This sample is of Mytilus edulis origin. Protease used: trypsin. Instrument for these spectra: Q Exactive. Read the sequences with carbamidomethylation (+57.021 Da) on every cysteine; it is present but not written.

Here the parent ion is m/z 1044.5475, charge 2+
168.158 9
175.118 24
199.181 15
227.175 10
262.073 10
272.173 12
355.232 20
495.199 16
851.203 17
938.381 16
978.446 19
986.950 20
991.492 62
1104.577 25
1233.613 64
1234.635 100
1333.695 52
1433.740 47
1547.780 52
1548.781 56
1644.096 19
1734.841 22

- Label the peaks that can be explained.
  175.118  y1
991.492  y8
1104.577  y9
1233.613  y10
1433.740  y12
1547.780  y13
227.175  b2
355.232  b3
199.181  a2
1548.781  y13 isotope

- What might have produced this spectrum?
  LIQWNTVEINFGQLEQR (0.99)

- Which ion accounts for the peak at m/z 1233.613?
  The peak at m/z 1233.613 is assigned to y10, which represents the last 10 residues (EINFGQLEQR), charge 1+.

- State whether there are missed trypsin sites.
  Zero.

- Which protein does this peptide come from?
  Myb/SANT-like DNA-binding domain-containing protein (MEDL_10531, A0A8S3QGY5), residues 100 to 116 (other genes whose proteins hold it: 2).

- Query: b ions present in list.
  b2 and b3.